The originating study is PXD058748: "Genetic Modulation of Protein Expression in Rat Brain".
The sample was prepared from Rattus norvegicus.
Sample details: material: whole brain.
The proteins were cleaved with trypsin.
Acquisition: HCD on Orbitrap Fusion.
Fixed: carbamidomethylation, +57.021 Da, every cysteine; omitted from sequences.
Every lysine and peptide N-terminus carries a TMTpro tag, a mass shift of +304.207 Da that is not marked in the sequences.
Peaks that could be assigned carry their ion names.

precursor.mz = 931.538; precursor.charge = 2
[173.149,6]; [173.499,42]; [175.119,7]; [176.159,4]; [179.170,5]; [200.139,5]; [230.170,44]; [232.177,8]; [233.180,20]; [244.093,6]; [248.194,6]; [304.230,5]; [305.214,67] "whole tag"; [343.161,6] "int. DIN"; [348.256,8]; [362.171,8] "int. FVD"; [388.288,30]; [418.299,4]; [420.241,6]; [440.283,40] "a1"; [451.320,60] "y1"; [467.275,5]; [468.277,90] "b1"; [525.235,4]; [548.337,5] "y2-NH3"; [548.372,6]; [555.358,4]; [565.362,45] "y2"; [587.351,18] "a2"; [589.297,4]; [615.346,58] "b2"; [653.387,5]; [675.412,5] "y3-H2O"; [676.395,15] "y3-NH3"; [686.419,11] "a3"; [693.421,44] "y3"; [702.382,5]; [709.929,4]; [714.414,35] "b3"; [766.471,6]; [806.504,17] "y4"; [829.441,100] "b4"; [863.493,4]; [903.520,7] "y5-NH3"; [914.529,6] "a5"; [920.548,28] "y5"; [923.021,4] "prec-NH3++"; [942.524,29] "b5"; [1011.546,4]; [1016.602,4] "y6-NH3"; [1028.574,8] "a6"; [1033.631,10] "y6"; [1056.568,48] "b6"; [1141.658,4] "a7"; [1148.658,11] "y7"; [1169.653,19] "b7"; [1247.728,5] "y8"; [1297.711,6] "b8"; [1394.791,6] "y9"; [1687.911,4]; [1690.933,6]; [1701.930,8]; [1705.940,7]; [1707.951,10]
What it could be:
  YFVDINIQNK (99%)
Modified residues: only the fixed ones | Molecular formula: C74[13C]14H138N16[15N]4O23 | Bonds covered: 9 of 9 | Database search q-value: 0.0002 | Stretches of unproven order: none